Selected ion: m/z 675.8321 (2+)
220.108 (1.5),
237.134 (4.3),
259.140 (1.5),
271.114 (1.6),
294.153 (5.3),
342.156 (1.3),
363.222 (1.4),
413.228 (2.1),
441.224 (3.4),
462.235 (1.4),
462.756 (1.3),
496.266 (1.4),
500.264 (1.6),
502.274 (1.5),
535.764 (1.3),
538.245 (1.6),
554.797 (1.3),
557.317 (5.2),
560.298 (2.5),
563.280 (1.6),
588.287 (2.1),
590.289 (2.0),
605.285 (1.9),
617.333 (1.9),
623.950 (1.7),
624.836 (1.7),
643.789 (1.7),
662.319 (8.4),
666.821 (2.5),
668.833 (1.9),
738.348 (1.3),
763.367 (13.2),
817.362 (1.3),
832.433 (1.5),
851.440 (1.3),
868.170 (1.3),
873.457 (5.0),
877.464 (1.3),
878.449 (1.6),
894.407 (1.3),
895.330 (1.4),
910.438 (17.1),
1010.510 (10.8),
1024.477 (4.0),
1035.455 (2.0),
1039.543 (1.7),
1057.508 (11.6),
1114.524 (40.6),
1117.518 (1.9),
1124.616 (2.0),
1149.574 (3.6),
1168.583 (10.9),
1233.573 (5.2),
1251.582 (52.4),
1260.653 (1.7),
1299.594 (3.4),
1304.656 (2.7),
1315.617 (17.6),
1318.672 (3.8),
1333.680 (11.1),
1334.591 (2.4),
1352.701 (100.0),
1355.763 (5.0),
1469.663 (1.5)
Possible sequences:
1. VHGFFTSNNATR (confidence 99%)
Modified residues: none
Formula: C59H87N19O18
Precursor error: +1.5 ppm
Share of listed intensity explained: 42%
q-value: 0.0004
From protein: 26S proteasome non-ATPase regulatory subunit 3 (Psmd3, P14685)
Protein positions: 113-124
Organism: Mus musculus
Neutral mass: 1349.650 Da
Explained peaks:
- 662.319: y6
- 763.367: y7
- 910.438: y8
- 1057.508: y9
- 1114.524: y10
- 1251.582: y11
- 237.134: b2
- 294.153: b3
- 441.224: b4
- 588.287: b5
- 538.245: b10^2
- 259.140: y2-17
- 1233.573: y11-18
- 413.228: a4
- 560.298: a5
- 666.821: precursor-18^2
- 342.156: HGF internal

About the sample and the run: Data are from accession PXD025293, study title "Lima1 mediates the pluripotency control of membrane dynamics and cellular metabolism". Derived from Mus musculus. Proximity-biotinylated lysates (1 mg) digested with LysC/trypsin; biotinylated peptides enriched with anti-biotin antibody beads; C18 Stage tips; nanoElute C18 90 min gradient; timsTOF Pro positive mode PASEF. Sample details: treatment: proximity-dependent biotinylation of Lima1 interactors; extract: anti-biotin antibody enrichment of biotinylated peptides. Cleaved with trypsin. Analysis was carried out on timsTOF Pro. Processing: isotope clusters collapsed and converted to charge 1; other peaks left as measured.